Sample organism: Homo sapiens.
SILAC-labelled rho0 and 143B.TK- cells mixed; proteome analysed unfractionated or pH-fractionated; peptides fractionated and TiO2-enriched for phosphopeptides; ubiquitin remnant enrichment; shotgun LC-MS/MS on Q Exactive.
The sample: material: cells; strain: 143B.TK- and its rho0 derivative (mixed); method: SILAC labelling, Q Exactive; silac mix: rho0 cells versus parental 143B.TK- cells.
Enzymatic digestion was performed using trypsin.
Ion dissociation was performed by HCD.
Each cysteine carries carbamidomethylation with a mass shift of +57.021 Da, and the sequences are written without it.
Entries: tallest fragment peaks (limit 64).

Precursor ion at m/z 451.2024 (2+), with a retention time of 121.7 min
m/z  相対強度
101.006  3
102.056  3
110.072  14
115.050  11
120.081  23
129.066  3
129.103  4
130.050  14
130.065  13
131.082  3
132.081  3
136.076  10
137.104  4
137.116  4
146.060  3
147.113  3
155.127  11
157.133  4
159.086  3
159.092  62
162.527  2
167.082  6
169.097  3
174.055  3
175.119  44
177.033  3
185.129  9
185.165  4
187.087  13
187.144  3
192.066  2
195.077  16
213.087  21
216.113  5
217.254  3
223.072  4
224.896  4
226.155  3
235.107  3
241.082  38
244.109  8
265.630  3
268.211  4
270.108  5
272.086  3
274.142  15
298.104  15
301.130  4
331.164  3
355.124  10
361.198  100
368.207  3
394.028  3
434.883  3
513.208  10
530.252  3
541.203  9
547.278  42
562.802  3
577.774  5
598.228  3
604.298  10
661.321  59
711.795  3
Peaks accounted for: 102.056 = Imm-E, 115.050 = int GG, 159.092 = Imm-W, 175.119 = y1, 213.087 = a2, 216.113 = int GW-CO, 223.072 = b2-H2O, 241.082 = b2, 244.109 = int GW, 270.108 = a3, 298.104 = b3, 301.130 = int GGW, 331.164 = y5²⁺, 355.124 = b4, 361.198 = y2, 513.208 = a5, 530.252 = y3-NH3, 541.203 = b5, 547.278 = y3, 604.298 = y4, 661.321 = y5
Proposed peptides:
1. (-17.03)-QEGGWWR, confident
Mods: cyclisation to pyroglutamate on the N-terminus; Molecular formula: C42H52N12O11; Monoisotopic mass: 900.3879 Da; Bond coverage: 5 of 6; Protein match: 1-phosphatidylinositol 4,5-bisphosphate phosphodiesterase gamma-1 (PLCG1, P19174); Residues: 824-830; Observed mass: 900.390 Da; Order taken from the database: Q1-E2